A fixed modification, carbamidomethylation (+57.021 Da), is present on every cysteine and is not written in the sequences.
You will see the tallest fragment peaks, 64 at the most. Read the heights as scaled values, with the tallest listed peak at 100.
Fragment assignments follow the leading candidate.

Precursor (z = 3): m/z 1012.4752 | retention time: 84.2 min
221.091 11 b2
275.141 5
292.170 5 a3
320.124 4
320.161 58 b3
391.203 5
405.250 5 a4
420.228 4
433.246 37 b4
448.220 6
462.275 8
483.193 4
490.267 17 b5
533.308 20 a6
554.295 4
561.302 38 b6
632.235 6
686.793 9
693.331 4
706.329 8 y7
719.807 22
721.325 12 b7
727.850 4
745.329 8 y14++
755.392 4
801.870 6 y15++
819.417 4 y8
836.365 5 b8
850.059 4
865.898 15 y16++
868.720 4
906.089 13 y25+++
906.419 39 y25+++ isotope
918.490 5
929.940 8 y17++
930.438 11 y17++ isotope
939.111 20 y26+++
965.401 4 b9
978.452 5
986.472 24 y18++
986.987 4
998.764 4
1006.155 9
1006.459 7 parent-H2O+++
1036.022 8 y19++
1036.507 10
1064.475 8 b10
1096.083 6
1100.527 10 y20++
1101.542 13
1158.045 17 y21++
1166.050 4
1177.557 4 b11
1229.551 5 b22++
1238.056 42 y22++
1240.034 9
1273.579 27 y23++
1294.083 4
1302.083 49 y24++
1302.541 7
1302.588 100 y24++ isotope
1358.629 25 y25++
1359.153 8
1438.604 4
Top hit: GYVLGACDEVLQQLDDHTMALQGMAGSR - very high
Mods: only the fixed ones; Theoretical neutral mass: 3034.3947 Da; Precursor error: +3.0 ppm; Explained intensity: 78%; Observed mass: 3034.404 Da

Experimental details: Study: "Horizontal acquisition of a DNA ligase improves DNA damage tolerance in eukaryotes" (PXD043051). Species: Adineta vaga. Recorded for this sample: material: whole animal soluble protein extract. The digest was prepared with trypsin. Spectra were acquired on timsTOF Pro.